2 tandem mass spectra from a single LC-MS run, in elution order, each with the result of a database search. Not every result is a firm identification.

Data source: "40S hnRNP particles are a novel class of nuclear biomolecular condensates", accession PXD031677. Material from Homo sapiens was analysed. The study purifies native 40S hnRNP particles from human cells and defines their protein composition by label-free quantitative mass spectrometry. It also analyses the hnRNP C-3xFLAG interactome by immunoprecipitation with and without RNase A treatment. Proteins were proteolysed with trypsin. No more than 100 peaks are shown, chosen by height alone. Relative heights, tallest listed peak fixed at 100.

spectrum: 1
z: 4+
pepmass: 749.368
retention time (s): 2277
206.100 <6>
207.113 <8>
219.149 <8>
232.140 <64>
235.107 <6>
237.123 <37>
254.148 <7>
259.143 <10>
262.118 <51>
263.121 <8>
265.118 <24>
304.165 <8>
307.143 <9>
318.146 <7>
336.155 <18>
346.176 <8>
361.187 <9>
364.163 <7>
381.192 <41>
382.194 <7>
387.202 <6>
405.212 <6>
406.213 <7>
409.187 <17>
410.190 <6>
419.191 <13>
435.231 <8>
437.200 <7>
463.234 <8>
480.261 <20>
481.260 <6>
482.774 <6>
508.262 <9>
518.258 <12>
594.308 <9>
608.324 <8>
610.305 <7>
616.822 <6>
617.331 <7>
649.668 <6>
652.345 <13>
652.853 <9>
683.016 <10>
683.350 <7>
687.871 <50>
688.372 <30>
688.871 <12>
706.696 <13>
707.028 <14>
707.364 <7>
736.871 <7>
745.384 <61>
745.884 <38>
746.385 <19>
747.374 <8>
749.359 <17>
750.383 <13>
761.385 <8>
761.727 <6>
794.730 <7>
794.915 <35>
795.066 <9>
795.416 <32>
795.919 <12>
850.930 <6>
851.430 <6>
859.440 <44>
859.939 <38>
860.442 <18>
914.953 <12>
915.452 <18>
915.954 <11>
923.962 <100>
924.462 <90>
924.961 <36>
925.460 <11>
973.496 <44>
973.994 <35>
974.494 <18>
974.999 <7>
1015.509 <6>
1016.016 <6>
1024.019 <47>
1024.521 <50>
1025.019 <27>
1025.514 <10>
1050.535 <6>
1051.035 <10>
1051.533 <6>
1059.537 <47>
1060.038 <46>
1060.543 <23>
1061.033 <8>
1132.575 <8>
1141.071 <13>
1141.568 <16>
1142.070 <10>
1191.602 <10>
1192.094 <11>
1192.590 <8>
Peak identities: 232.140 [y2]; 482.774 [y8 2+]; 262.118 [b3]; 409.187 [b4]; 508.262 [b5]; 1132.575 [y10-NH3]; 381.192 [a4]; 480.261 [a5]; 263.121 [b3 isotope]; 382.194 [a4 isotope]; 410.190 [b4 isotope]; 481.260 [a5 isotope]
Top hit: GFGFVTYATVEEVDAAM(cam)NARPHKVDGR
Confidence: doubtful
Alternatives: nothing close

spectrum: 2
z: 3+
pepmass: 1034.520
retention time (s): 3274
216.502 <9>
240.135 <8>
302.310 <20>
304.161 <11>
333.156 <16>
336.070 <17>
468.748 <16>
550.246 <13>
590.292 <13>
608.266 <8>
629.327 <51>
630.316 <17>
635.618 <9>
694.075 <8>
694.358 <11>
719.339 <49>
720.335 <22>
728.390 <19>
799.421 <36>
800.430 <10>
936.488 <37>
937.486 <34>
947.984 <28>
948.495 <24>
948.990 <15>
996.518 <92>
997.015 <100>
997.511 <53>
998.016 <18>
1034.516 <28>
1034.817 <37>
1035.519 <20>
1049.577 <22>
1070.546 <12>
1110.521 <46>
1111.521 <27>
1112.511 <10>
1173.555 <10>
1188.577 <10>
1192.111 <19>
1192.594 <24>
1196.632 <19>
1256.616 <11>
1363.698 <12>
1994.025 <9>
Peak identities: 304.161 [y2]; 629.327 [y5]; 728.390 [y6]; 799.421 [y7]; 936.488 [y8]; 468.748 [y8 2+]; 1049.577 [y9]; 1196.632 [y10]; 947.984 [y16 2+]; 996.518 [y17 2+]; 1192.111 [y20 2+]; 1256.616 [y21 2+]; 333.156 [b3]; 590.292 [b5]; 719.339 [b6]; 1110.521 [b9]; 1034.516 [precursor 3+]; 550.246 [internal PPPEE]; 800.430 [y7 isotope]; 937.486 [y8 isotope]; 997.015 [y17 2+ isotope]; 997.511 [y17 2+ 2nd isotope]; 998.016 [y17 2+ 3rd isotope]; 1111.521 [b9 isotope]
Top hit: FGQKEEPFFPPPEEFVFIHAVPVEER
Confidence: fairly confident
Alternatives: nothing close
Theoretical neutral mass: 3100.5335 Da | Protein match: Heterogeneous nuclear ribonucleoprotein U-like protein 2 (HNRNPUL2, Q1KMD3) | Order taken from the database: F1-Q3, K4-E5, P7-F9, P11-V16, P22-E24, E25-R26